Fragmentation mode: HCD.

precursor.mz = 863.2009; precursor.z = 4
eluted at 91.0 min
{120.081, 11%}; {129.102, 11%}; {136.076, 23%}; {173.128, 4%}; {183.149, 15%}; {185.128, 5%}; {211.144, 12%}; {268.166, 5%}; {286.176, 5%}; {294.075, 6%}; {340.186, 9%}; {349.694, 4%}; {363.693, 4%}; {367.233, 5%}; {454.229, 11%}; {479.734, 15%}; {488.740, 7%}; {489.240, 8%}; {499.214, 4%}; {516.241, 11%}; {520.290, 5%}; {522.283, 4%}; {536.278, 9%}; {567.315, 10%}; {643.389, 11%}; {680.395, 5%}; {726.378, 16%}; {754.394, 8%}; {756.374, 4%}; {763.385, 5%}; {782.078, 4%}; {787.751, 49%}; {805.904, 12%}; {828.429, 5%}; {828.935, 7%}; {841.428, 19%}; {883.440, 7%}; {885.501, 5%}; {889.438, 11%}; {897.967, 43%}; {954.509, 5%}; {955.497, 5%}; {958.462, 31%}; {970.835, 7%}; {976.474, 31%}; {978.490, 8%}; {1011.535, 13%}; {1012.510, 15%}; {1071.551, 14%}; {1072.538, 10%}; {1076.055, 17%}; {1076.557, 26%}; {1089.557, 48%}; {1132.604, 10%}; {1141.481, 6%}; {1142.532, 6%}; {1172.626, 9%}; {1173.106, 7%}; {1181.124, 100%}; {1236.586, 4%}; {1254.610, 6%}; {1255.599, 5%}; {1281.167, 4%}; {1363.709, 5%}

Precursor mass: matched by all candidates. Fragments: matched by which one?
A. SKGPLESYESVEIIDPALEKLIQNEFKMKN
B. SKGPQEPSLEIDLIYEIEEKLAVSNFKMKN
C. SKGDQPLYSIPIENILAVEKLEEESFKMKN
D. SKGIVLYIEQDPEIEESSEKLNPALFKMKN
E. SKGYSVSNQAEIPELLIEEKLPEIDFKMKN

Best fit: C

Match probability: 0.99
Matched peaks: y4 520.290 | y6 754.394 | y7 883.440 | y10 1254.610 | y12++ 756.374 | y13++ 805.904 | y14++ 841.428 | y15++ 897.967 | y16++ 954.509 | y17++ 1011.535 | y18++ 1076.055 | y19++ 1132.604 | y20++ 1181.124 | y20+++ 787.751 | y22++ 1281.167 | b5 516.241 | b7 726.378 | b7++ 363.693 | b8 889.438 | b9 976.474 | b9++ 488.740 | b10 1089.557 | b15++ 828.429 | y10-H2O 1236.586 | b5-NH3 499.214 | b9-H2O 958.462 | b9-H2O++ 479.734 | b10-H2O 1071.551 | b10-NH3 1072.538 | b10-H2O++ 536.278 | b14-NH3++ 763.385 | int. PL-CO 183.149 | int. LA 185.128 | int. PL 211.144 | int. PIE 340.186 | int. DQPL 454.229 | int. PIENI 567.315 | int. PIENIL 680.395 | Imm-F 120.081 | Imm-Y 136.076 | b9++ M+1 489.240 | b15++ M+1 828.935 | y18++ M+1 1076.557